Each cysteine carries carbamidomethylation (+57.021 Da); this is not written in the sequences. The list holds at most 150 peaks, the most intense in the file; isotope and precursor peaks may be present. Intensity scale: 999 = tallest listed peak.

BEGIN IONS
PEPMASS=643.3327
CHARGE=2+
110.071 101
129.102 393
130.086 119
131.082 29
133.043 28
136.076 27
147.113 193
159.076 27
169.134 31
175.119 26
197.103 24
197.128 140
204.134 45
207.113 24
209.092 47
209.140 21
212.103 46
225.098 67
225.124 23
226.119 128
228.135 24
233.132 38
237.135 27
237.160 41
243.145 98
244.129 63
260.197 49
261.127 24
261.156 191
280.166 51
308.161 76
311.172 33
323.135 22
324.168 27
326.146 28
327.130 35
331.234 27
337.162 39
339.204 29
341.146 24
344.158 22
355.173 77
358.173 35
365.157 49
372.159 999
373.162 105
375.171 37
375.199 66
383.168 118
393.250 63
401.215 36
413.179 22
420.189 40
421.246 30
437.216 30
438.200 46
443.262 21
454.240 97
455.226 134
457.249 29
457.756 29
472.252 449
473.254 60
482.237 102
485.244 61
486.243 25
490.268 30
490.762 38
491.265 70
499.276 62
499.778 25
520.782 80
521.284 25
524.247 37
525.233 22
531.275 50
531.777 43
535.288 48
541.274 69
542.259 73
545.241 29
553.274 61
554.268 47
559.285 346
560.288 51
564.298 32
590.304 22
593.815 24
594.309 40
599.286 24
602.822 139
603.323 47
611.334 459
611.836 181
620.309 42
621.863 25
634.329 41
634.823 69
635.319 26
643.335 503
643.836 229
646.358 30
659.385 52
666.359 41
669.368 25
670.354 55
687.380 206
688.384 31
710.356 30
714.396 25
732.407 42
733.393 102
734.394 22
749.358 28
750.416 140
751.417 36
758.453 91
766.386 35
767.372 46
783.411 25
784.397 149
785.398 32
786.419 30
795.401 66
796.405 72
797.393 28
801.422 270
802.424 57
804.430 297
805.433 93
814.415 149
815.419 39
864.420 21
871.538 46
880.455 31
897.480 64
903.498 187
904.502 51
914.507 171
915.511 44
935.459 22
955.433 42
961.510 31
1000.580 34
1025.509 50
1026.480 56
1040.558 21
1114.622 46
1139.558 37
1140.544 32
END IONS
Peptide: [Gln->pyro-Glu]-QIM[Oxidation]LNKSPNNK
Estimated confidence: very strong, 99%
Molecular formula: C54H92N16O18S
Monoisotopic mass: 1284.6496 Da
Error: +1.0 ppm
Measured neutral mass: 1284.651 Da
Assigned peaks: 147.113: y_1, 261.156: y_2, 375.199: y_3, 472.252: y_4, 559.285: y_5, 687.380: y_6, 801.422: y_7, 401.215: y_7^2, 914.507: y_8, 457.756: y_8^2, 531.275: y_9^2, 225.124: b_2, 372.159: b_3, 485.244: b_4, 599.286: b_5, 814.415: b_7, 1025.509: b_9, 1139.558: b_10, 129.102: y_1-H2O, 130.086: y_1-NH3, 243.145: y_2-H2O, 244.129: y_2-NH3, 358.173: y_3-NH3, 454.240: y_4-H2O, 455.226: y_4-NH3, 541.274: y_5-H2O, 542.259: y_5-NH3, 669.368: y_6-H2O, 670.354: y_6-NH3, 783.411: y_7-H2O, 784.397: y_7-NH3, 897.480: y_8-NH3, 499.276: y_9-CH4SO^2, 207.113: b_2-H2O, 308.161: b_3-CH4SO, 421.246: b_4-CH4SO, 535.288: b_5-CH4SO, 710.356: b_6-NH3, 750.416: b_7-CH4SO, 796.405: b_7-H2O, 797.393: b_7-NH3, 961.510: b_9-CH4SO, 197.128: a_2, 457.249: a_4, 786.419: a_7, 611.334: prec-CH4SO^2, 634.329: prec-H2O^2, 634.823: prec-NH3^2, 643.335: prec^2, 212.103: PN internal, 228.135: LN internal, 233.132: IM[Oxidation]-CO internal, 261.127: IM[Oxidation] internal, 326.146: PNN internal, 375.171: M[Oxidation]LN internal, 413.179: SPNN internal, 443.262: LNKS internal, 373.162: b_3 M+1, 473.254: y_4 M+1, 486.243: b_4 M+1, 499.778: y_9-CH4SO^2 M+1, 531.777: y_9^2 M+1, 560.288: y_5 M+1, 611.836: prec-CH4SO^2 M+1, 635.319: prec-NH3^2 M+1, 643.836: prec^2 M+1, 688.384: y_6 M+1, 751.417: b_7-CH4SO M+1, 785.398: y_7-NH3 M+1, 802.424: y_7 M+1, 815.419: b_7 M+1, 915.511: y_8 M+1, 1140.544: b_10 M+1

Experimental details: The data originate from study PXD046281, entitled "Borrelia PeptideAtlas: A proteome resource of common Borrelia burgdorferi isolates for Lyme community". The sample under study is from Borreliella burgdorferi. The sample: run type: fraction series; strain: B31-5A4; extract: total proteome, high pH reversed-phase fractionation; fraction: fraction 13.